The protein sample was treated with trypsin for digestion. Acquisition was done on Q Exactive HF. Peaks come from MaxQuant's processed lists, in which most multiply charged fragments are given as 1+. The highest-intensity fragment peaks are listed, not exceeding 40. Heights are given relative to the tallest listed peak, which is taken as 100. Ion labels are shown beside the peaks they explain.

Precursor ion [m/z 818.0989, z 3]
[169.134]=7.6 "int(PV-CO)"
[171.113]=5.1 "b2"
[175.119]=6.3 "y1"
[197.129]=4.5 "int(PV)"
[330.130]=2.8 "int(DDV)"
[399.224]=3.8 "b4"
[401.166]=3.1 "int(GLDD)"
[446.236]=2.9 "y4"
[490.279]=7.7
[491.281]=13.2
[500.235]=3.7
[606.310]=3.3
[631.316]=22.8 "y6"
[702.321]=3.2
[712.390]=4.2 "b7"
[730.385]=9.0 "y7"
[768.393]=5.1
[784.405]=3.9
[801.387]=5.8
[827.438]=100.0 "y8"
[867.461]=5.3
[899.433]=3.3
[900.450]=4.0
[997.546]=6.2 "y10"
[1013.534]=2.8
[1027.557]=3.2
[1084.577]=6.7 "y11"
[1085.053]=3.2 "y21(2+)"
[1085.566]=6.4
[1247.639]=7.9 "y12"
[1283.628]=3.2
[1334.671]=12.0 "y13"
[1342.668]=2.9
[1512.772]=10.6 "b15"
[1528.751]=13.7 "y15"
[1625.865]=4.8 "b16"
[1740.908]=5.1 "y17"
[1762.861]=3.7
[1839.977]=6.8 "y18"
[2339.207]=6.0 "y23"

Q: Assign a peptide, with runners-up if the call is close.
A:
  LGLDDVVLVGHSYSGIPVGQAAER [0.99]